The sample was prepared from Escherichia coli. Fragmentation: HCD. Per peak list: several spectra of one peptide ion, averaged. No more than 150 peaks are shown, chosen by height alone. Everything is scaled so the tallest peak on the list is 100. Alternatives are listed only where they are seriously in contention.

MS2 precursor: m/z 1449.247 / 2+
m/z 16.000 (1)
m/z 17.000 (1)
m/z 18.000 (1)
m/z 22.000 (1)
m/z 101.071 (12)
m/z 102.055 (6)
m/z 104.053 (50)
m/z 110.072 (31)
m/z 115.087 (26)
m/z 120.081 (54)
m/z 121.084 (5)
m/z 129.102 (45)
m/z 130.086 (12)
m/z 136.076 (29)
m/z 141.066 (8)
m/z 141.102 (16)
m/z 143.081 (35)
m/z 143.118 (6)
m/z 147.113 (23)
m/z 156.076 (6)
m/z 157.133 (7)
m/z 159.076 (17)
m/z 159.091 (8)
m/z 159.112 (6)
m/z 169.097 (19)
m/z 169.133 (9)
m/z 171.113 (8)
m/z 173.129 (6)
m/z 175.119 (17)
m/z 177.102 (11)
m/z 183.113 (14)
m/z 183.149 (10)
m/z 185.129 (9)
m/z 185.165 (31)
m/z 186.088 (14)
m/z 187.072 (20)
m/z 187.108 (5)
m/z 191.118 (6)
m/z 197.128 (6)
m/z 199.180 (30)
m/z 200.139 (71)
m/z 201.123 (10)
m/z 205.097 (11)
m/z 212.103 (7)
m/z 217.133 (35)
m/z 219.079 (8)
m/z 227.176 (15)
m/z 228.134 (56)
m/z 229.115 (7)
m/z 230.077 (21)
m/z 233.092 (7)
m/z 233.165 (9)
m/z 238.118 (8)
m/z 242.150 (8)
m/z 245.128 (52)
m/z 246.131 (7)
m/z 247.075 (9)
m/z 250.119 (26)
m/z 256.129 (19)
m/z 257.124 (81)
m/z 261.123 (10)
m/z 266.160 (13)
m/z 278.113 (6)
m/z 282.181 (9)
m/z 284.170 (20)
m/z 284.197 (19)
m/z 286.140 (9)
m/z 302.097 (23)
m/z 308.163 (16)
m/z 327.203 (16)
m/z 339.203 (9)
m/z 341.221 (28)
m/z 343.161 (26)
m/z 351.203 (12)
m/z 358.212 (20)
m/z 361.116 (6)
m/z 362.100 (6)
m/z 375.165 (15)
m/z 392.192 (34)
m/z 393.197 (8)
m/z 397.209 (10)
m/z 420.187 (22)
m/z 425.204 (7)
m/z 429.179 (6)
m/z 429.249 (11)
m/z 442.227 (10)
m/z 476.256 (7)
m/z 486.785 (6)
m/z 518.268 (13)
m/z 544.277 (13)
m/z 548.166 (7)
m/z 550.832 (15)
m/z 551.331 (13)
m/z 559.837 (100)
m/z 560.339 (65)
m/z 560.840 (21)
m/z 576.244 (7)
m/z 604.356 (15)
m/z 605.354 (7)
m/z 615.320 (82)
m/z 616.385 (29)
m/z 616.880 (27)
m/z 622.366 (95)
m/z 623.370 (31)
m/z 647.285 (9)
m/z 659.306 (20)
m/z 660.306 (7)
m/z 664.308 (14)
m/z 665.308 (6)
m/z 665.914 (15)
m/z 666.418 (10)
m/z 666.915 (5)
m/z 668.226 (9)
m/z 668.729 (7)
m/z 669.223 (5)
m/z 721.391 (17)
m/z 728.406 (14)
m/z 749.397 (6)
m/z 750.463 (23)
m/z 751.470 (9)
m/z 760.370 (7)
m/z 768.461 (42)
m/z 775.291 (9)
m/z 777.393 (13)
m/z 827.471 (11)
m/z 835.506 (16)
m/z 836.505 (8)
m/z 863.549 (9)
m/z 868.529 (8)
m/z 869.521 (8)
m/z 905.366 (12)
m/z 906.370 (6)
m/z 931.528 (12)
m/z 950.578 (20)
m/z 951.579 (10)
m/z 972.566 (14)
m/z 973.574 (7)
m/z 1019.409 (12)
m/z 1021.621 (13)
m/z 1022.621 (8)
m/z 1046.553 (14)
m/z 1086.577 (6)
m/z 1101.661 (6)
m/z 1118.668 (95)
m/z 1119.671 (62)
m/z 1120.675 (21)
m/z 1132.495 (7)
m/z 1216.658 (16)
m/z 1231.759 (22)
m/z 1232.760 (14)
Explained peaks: y1 at 147.113; y2 at 284.170; y5 at 622.366; y6 at 750.463; y7 at 863.549; y8 at 950.578; y9 at 1021.621; y10 at 1118.668; y11 at 1231.759; b2 at 143.081; b3 at 257.124; b4 at 420.187; b6 at 664.308; b7 at 777.393; y1-H2O at 129.102; y1-NH3 at 130.086; y2-H2O at 266.160; b6-NH3 at 647.285; b7-NH3 at 760.370; a2 at 115.087; a4 at 392.192; a7 at 749.397; int PAS-H2O at 238.118; int PAS at 256.129; int LPA at 282.181; int ADD at 302.097; int NLV at 327.203; int PLQ at 339.203; int DNL at 343.161; int PFI at 358.212; int NYP at 375.165; int PFIA at 429.249; int DNLV at 442.227; int PLQH at 476.256; int PFIAD at 544.277; int PFIADD at 659.306; immonium Q at 101.071; immonium M at 104.053; immonium H at 110.072; immonium F at 120.081; immonium Y at 136.076; immonium F 13C at 121.084; a4 13C at 393.197; y5 13C at 623.370; int PFIADD 13C at 660.306; b6 13C at 665.308; y6 13C at 751.470; y8 13C at 951.579; y9 13C at 1022.621; y10 13C at 1119.671; y10 13C2 at 1120.675; y11 13C at 1232.760
Proposed sequence: AANYPFIADDM(+15.99)DNLVLPASLKPLQHK
Est. probability: 99%
Close rivals: none
Modified residues: oxidation on M11; Chemical formula: C131H205N33O39S; Theoretical neutral mass: 2896.4793 Da; Source protein: Phosphoenolpyruvate synthase regulatory protein (ppsR, P0A8A4); Protein's organism: Escherichia coli; Order not fixed by the main ion series: P5-F6, A8-V15, P22-Q24